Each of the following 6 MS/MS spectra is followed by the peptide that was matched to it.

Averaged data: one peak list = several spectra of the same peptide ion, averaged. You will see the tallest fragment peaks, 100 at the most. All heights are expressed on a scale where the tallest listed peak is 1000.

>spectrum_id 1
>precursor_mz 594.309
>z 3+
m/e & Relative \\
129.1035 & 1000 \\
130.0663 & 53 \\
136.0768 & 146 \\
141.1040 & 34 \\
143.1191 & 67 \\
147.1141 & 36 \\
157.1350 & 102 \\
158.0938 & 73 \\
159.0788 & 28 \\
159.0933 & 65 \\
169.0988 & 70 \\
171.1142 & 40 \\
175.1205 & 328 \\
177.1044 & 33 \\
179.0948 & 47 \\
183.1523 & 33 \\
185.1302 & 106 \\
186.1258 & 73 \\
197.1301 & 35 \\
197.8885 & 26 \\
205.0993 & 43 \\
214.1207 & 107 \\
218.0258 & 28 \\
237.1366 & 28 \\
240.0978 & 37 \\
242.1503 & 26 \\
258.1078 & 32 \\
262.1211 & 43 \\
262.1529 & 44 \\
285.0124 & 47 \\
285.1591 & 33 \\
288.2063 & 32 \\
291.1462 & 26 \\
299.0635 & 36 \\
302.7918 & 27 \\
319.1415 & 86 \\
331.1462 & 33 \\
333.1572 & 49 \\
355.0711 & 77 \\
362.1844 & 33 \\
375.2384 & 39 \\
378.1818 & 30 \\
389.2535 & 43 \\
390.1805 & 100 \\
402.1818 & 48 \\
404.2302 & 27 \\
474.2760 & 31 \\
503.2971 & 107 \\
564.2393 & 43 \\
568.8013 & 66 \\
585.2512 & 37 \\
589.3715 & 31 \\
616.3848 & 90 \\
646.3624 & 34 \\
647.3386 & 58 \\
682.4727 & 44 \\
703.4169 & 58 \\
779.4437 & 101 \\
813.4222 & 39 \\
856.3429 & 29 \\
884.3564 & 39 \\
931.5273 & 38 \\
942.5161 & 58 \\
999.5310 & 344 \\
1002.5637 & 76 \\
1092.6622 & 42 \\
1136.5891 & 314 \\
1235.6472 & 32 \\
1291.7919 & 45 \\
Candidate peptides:
1) (+57.02)-VGFNAVHGYYIQISR | 99%
Formula: C82H121N23O22 | Cleavages seen: 11 of 14
Ions assigned:
y1 175.12
y2 262.15
y3 375.24
y4 503.30
y5 616.38
y6 779.44
y7 942.52
y8 999.53
y9 1136.59
y9++ 568.80
y10 1235.65
b2 214.12
y1-NH3 158.09
a1 129.10
a2 186.13
internal AV-CO 143.12
internal AV 171.11
internal GF-CO 177.10
internal GF 205.10
internal VH 237.14
internal IQ 242.15
internal FN 262.12
internal NAV 285.16
internal GFN 319.14
internal FNA 333.16
internal GFNA 390.18
imm. Y 136.08

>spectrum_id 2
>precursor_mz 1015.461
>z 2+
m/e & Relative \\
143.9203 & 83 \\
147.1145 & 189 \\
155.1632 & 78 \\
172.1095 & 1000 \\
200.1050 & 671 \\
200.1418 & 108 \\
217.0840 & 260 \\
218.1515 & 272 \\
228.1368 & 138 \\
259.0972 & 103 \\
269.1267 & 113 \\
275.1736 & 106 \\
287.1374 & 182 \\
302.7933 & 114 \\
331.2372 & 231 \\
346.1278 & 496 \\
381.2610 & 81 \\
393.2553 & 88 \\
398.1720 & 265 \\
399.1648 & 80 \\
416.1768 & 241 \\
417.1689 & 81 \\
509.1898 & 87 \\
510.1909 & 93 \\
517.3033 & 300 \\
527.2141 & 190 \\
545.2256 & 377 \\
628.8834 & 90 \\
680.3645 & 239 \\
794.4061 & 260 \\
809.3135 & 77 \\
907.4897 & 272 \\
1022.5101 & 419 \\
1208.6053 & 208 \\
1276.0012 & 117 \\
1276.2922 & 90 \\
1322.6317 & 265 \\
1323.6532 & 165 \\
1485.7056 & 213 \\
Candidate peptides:
1) (+57.02)-AASEEYNWDLNYGEIAK | 99%
Formula: C90H128N22O32 | Cleavages seen: 14 of 16
Ions assigned:
y1 147.11
y2 218.15
y3 331.24
y5 517.30
y6 680.36
y7 794.41
y8 907.49
y9 1022.51
y10 1208.61
y11 1322.63
y12 1485.71
b2 200.11
b3 287.14
b4 416.18
b5 545.23
y2-H2O 200.14
b3-H2O 269.13
b4-H2O 398.17
b5-H2O 527.21
a2 172.11
internal SE 217.08
internal LN 228.14
internal EE 259.10
internal SEE 346.13
internal ASEE 417.17
internal SEEY 509.19
y11 isotope 1323.65

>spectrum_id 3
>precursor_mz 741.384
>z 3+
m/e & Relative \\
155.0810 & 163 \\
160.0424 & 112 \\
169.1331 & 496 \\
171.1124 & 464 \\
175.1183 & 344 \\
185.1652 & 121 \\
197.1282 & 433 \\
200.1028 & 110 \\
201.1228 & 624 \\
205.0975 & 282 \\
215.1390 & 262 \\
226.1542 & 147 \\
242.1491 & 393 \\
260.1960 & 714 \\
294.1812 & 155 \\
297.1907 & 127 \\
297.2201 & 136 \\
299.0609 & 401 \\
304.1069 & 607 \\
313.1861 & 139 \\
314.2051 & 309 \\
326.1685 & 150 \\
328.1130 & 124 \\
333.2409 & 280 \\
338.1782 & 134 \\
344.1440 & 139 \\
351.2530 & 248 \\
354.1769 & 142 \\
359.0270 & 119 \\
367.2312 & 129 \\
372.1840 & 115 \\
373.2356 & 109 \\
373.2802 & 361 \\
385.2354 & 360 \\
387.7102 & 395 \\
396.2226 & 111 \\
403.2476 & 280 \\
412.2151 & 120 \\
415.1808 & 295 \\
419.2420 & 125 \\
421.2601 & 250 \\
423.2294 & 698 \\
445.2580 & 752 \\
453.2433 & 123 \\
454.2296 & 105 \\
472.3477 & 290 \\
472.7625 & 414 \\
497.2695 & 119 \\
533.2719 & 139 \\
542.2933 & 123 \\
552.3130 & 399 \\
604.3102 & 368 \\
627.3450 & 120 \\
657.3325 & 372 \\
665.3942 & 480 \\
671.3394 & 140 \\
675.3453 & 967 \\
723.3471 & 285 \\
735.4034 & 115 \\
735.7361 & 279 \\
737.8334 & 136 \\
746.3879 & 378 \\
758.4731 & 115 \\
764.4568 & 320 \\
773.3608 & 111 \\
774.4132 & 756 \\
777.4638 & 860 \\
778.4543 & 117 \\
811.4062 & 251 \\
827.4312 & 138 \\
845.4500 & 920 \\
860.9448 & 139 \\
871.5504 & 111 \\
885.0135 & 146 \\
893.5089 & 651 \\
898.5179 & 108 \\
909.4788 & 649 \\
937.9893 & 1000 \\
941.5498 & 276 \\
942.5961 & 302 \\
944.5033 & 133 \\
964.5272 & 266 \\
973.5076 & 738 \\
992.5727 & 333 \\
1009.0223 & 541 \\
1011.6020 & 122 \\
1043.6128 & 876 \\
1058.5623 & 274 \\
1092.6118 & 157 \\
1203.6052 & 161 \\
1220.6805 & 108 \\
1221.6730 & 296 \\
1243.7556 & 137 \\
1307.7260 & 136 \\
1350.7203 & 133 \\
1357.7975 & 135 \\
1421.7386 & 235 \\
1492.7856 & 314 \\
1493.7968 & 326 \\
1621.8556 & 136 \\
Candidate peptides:
1) DIDAVMAAQSDLVEVIYTLR | 90%
Formula: C97H160N24O33S | Cleavages seen: 10 of 19
Ions assigned:
y1 175.12
y4 552.31
y5 665.39
y6 764.46
y7 893.51
y8 992.57
y10 1220.68
y11 1307.73
b3 344.14
b4 415.18
a2 201.12

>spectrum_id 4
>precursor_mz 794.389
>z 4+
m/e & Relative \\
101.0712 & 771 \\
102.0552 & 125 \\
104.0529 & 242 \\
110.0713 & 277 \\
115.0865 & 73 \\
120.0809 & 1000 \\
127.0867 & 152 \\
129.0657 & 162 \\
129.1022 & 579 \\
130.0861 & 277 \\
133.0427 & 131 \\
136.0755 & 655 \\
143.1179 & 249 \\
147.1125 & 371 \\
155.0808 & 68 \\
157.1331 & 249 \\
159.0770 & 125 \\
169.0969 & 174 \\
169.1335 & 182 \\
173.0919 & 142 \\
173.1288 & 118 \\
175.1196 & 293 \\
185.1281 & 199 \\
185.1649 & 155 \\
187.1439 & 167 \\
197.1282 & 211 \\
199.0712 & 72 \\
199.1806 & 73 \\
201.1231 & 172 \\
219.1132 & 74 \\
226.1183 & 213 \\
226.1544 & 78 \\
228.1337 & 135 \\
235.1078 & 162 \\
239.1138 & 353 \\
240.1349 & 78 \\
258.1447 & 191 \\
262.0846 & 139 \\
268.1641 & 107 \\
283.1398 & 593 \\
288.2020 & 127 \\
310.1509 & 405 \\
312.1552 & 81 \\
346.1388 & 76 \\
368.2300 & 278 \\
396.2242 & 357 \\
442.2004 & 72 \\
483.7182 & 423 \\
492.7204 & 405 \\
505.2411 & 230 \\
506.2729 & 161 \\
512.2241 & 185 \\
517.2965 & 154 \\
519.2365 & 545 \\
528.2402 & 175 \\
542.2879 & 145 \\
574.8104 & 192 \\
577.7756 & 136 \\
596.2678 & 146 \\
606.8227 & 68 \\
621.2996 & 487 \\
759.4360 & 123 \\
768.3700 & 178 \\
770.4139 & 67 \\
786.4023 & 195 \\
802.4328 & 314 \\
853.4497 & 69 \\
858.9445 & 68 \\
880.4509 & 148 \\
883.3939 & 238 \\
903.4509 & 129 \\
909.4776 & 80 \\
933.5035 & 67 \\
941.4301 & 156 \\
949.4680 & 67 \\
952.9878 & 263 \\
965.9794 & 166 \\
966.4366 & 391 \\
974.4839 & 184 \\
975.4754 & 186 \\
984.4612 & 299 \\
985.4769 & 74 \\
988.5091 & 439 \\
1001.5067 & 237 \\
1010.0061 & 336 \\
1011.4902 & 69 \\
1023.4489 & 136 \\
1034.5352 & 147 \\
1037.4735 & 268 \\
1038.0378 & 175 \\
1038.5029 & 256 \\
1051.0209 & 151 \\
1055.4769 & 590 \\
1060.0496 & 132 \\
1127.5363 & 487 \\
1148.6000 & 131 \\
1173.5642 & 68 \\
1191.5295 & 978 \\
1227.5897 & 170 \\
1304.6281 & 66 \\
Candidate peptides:
1) THAPVDFDTAVASTITSHDAGY(+44.99)INKQLEK | 90%
Formula: C137H212N38O49 | Cleavages seen: 13 of 28
Ions assigned:
y1 147.11
y4 517.30
y6 759.44
y17++ 975.48
b2 239.11
b3 310.15
b5 506.27
b6 621.30
b7 768.37
b8 883.39
b8++ 442.20
b9++ 492.72
b10 1055.48
b10++ 528.24
b11++ 577.78
y1-H2O 129.10
y1-NH3 130.09
y2-H2O 258.14
b9-H2O 966.44
b9-H2O++ 483.72
b10-H2O 1037.47
b10-H2O++ 519.24
internal APV 268.16
internal PVD 312.16
imm. Q 101.07
imm. E 102.06
imm. H 110.07
imm. F 120.08
imm. Y 136.08

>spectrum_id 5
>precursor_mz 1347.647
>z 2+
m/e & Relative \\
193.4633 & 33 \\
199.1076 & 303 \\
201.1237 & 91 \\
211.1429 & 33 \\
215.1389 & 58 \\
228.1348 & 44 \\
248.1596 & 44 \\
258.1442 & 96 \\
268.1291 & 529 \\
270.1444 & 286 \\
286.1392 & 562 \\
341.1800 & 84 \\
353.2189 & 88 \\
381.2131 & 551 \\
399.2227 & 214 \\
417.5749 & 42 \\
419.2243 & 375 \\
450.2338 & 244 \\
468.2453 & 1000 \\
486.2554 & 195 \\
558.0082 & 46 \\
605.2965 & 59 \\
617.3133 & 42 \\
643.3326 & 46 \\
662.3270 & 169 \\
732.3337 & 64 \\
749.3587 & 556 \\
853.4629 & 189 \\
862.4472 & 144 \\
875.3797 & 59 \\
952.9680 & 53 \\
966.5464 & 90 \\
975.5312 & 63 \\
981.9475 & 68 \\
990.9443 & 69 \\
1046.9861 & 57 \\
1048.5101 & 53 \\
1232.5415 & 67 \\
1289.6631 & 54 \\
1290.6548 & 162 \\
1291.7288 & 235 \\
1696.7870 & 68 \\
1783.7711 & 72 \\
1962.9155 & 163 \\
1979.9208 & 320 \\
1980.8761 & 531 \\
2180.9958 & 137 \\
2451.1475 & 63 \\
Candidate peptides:
1) (+27.99)-VASISLPTSC(+57.02)ASAGTQC(+57.02)LISGWGNTK | 90%
Formula: C113H184N32O40S2 | Cleavages seen: 11 of 25
Ions assigned:
y2 248.16
y4 419.22
y5 605.30
y6 662.33
y7 749.36
y8 862.45
y9 975.53
b2 199.11
b3 286.14
b4 399.22
b5 486.26
y7-NH3 732.33
y19-H2O 1980.88
y19-H2O++ 990.94
b3-H2O 268.13
b4-H2O 381.21
b5-H2O 468.25
a3 258.14
internal SI 201.12
internal LP 211.14

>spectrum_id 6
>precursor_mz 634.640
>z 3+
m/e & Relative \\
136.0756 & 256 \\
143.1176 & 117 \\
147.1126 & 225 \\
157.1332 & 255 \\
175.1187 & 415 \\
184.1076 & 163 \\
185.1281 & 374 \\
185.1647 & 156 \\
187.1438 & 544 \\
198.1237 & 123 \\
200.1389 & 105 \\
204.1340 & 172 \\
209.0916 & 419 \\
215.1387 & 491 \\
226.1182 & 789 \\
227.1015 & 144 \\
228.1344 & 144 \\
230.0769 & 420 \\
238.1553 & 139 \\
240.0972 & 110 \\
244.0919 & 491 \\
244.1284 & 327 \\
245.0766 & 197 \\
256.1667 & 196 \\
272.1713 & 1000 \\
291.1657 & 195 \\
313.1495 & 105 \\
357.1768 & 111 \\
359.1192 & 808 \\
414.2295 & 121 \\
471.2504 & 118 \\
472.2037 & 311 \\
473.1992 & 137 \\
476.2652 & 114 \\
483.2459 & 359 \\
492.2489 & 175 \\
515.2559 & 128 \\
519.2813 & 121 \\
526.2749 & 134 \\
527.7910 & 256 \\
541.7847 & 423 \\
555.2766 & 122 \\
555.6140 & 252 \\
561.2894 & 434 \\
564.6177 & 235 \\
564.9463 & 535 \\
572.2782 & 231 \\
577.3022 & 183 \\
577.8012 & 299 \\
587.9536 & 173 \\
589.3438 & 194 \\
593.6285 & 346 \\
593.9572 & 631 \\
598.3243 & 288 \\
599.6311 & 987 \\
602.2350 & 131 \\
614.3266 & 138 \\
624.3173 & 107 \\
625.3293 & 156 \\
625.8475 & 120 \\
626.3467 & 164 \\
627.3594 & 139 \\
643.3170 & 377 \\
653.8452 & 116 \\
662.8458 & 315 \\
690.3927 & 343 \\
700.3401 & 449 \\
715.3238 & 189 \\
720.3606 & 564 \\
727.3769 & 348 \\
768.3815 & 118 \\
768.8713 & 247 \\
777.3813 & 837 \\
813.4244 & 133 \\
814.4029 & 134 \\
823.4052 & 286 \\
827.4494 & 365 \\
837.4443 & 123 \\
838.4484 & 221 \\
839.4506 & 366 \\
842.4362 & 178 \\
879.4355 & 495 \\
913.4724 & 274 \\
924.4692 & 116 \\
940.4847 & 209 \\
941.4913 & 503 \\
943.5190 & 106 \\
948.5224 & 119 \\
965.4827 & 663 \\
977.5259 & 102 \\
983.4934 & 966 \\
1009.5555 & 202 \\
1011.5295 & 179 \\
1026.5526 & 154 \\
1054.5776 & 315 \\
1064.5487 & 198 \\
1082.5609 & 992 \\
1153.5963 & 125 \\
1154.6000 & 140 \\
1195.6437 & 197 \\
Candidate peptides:
1) DKNDEIVSM(+57.02)LGASYFR | 99%
Formula: C82H128N22O28S | Cleavages seen: 9 of 15
Ions assigned:
y1 175.12
y4 572.28
y5 643.32
y6 700.34
y7 813.42
b2 244.13
b4 473.20
b5 602.24
b6 715.32
b2-H2O 226.12
b2-NH3 227.10
imm. Y 136.08

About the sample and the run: The sample was obtained from Escherichia coli. Fragment ions were generated by HCD.